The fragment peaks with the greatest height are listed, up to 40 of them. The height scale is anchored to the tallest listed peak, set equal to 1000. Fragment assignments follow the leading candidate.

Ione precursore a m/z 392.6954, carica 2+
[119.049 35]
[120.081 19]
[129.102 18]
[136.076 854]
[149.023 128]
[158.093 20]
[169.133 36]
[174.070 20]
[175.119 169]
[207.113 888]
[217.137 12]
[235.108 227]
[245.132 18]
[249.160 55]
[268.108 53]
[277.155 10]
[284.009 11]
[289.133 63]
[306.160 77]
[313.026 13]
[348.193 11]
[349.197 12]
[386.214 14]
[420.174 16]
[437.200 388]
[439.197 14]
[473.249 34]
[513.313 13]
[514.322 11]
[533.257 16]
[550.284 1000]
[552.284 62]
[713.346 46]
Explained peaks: y1 175.119 | y2 306.160 | y3 437.200 | y4 550.284 | y5 713.346 | b2 235.108 | b3 348.193 | y1-NH3 158.093 | y2-NH3 289.133 | y3-NH3 420.174 | y4-NH3 533.257 | a2 207.113 | int. LM-CO 217.137 | int. LM 245.132 | int. YL-CO 249.160 | int. YL 277.155 | immonium Y 136.076
Proposed peptide: AYLMMR
ID confidence: 0.99
Elemental formula: C34H57N9O8S2; Calculated mass: 783.3772 Da; Error: -1.2 ppm; Cleavages seen: 5 of 5; Measured neutral mass: 783.376 Da

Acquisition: The analysed material came from Homo sapiens. Fragmentation = HCD.